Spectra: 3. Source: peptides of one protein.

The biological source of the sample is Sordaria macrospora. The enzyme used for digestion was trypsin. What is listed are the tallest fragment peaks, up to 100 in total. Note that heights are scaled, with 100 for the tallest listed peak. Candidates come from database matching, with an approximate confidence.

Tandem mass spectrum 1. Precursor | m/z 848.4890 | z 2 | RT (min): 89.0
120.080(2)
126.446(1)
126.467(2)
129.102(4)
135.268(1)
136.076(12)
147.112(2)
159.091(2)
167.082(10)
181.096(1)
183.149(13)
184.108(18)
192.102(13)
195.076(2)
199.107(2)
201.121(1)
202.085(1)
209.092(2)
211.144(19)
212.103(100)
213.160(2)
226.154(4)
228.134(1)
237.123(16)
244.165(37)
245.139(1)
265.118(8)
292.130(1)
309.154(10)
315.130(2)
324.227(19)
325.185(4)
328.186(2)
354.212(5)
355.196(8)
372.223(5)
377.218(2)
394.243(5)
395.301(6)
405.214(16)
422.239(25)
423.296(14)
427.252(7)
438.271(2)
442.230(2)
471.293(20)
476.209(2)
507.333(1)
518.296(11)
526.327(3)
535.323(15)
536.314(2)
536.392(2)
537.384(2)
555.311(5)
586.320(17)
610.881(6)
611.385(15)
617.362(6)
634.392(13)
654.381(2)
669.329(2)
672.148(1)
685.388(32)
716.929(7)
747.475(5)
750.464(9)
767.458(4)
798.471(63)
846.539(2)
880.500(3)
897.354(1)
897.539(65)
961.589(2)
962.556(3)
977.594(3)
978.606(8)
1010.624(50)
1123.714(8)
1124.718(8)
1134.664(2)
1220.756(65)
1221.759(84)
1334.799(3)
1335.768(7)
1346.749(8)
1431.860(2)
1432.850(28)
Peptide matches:
1) YTPNPLLVIVDVQPK (0.99)
Matched peaks: 212.10 internal PN | 1221.76 y11+ iso1 | 1220.76 y11+ | 897.54 y8+ | 798.47 y7+ | 1010.62 y9+ | 244.17 y2+ | 685.39 y6+ | 422.24 internal PNPL | 471.29 y4+ | 324.23 internal PLL | 211.14 internal PL | 184.11 internal PN-CO | 586.32 y5+ | 237.12 a2+ | 535.32 internal PNPLL | 423.30 internal PLLV | 634.39 internal PNPLLV | 183.15 internal PL-CO | 136.08 imm(Y) | 309.15 internal PNP | 355.20 y3-NH3+ | 1124.72 y10+ iso1 | 265.12 b2+ | 1123.71 y10+ | 427.25 internal VIVD | 610.88 y11++ | 354.21 y3-H2O+ | 372.22 y3+ | 129.10 y1-H2O+ | 226.15 y2-H2O+ | 325.19 internal NPL | 1334.80 y12+ | 880.50 b8-H2O+ | 213.16 internal LV | 669.33 b6-NH3+ | 476.21 b4+ | 328.19 internal IVD | 442.23 internal VDVQ | 1431.86 y13+ | 199.11 internal TP | 438.27 internal NPLL | 147.11 y1+ | 228.13 internal VQ | 181.10 internal TP-H2O

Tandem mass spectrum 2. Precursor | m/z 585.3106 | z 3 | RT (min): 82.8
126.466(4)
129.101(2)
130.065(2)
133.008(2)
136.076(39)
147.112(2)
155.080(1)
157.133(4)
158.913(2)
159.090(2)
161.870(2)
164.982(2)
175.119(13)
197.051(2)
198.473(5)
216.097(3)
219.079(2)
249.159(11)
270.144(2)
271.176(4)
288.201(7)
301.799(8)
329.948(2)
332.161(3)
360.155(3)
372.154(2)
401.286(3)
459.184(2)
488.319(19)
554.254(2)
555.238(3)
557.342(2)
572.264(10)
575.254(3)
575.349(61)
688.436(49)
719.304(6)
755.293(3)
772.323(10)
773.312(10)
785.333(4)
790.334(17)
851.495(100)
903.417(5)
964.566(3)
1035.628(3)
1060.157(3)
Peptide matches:
1) TNDQLM[Oxidation]AIYLSSLIR (0.99)
Matched peaks: 851.50 y7+ | 575.35 y5+ | 688.44 y6+ | 136.08 imm(Y) | 488.32 y4+ | 790.33 b7+ | 175.12 y1+ | 572.26 b5+ | 773.31 b7-NH3+ | 772.32 b7-H2O+ | 288.20 y2+ | 719.30 b6+ | 903.42 b8+ | 271.18 y2-NH3+ | 401.29 y3+ | 1035.63 y9+ | 216.10 b2+ | 555.24 b5-NH3+ | 332.16 internal LM[Oxidation]A | 964.57 y8+ | 554.25 b5-H2O+ | 219.08 internal M[Oxidation]A | 557.34 y5-H2O+ | 459.18 b4+

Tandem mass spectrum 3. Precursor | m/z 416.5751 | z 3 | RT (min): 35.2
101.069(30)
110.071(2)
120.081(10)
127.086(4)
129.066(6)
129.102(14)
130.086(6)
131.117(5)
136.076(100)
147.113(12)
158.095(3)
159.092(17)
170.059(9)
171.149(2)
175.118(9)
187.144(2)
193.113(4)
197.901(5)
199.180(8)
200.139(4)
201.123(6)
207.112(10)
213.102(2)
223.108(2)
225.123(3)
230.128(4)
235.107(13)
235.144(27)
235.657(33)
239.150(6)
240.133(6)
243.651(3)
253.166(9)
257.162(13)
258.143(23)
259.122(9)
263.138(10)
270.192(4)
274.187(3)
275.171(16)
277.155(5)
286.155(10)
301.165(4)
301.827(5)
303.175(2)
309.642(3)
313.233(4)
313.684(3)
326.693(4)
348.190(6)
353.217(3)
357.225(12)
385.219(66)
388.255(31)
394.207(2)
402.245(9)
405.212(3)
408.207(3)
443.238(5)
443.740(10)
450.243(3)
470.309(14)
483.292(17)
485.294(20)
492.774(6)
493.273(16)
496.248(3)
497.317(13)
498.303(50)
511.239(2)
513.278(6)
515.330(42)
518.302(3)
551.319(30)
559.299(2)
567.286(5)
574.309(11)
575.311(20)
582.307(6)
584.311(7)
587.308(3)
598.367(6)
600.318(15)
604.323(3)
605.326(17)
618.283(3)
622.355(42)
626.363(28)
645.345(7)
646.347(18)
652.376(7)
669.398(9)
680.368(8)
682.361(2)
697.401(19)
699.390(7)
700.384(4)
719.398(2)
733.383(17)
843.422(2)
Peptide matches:
1) LRDIQAYLQK (0.99)
Matched peaks: 136.08 imm(Y) | 385.22 b3+ | 498.30 b4+ | 622.36 y5+ | 388.26 y3+ | 551.32 y4+ | 626.36 b5+ | 258.14 y2-NH3+ | 697.40 b6+ | 605.33 y5-NH3+ | 733.38 y6-NH3+ | 275.17 y2+ | 470.31 a4+ | 129.10 y1-H2O+ | 235.11 internal AY | 257.16 y2-H2O+ | 357.23 a3+ | 147.11 y1+ | 207.11 internal AY-CO | 253.17 b2-NH3+ | 680.37 b6-NH3+ | 348.19 internal AYL | 598.37 a5+ | 513.28 internal RDIQ | 130.09 y1-NH3+ | 277.16 internal YL | 127.09 b2-NH3++ | 193.11 b3++ | 270.19 b2+ | 313.68 b5++ | 405.21 internal YLQ | 559.30 y9-NH3++

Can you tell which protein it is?
MPN domain-containing protein (SMACR_02307, A0A8S9A0N4).

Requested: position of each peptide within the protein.
YTPNPLLVIVDVQPK (123-137), LRDIQAYLQK (213-222), TNDQLMAIYLSSLIR (274-288).

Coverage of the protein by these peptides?
40 of 353 residues covered (11%).